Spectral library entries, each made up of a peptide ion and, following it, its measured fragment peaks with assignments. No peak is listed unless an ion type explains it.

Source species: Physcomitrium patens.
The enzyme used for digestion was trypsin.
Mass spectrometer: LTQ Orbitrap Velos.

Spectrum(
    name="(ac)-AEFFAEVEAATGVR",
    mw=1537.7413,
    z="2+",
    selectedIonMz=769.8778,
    peak_list={175.118: (22, "y(1)"), 243.096: (77, "b(2)"), 331.208: (20, "y(3)"), 348.153: (21, "internal-FAE"), 362.170: (57, "a(3)"), 390.165: (242, "b(3)"), 432.255: (53, "y(4)"), 503.290: (52, "y(5)"), 537.233: (179, "b(4)"), 574.329: (165, "y(6)"), 608.270: (93, "b(5)"), 703.369: (363, "y(7)"), 802.438: (408, "y(8)"), 913.473: (160, "y(9)-H2O"), 931.485: (993, "y(9)"), 1002.517: (999, "y(10)"), 1149.581: (653, "y(11)")}
)
Assignment confidence: almost certain, 99%

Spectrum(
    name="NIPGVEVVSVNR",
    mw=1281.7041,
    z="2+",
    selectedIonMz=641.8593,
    peak_list={200.139: (35, "a(2)"), 254.150: (16, "internal-PGV"), 383.192: (33, "internal-PGVE"), 475.261: (40, "y(4)"), 528.294: (178, "y(10)²⁺"), 574.329: (109, "y(5)"), 673.397: (109, "y(6)"), 802.439: (248, "y(7)"), 958.530: (199, "y(9)"), 1055.582: (999, "y(10)")}
)
Assignment confidence: almost certain, 99%

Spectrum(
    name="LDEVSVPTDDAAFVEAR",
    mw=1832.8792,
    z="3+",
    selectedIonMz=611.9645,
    peak_list={229.116: (44, "b(2)"), 245.075: (41, "internal-DE"), 246.154: (80, "y(2)"), 314.130: (35, "internal-PTD"), 344.142: (38, "internal-DEV"), 375.196: (82, "y(3)"), 429.159: (266, "internal-PTDD"), 457.226: (56, "b(4)"), 474.266: (274, "y(4)"), 500.197: (128, "internal-PTDDA"), 526.246: (155, "b(5)-H2O"), 571.234: (74, "internal-PTDDAA"), 621.331: (988, "y(5)"), 625.320: (78, "b(6)-H2O"), 643.321: (53, "b(6)"), 692.368: (810, "y(6)"), 763.403: (384, "y(7)"), 878.430: (462, "y(8)"), 993.457: (819, "y(9)"), 1094.503: (999, "y(10)"), 1124.492: (63, "b(11)-H2O"), 1142.516: (82, "b(11)"), 1191.555: (288, "y(11)"), 1195.534: (80, "b(12)-H2O"), 1213.549: (203, "b(12)")}
)
Assignment confidence: almost certain, 99%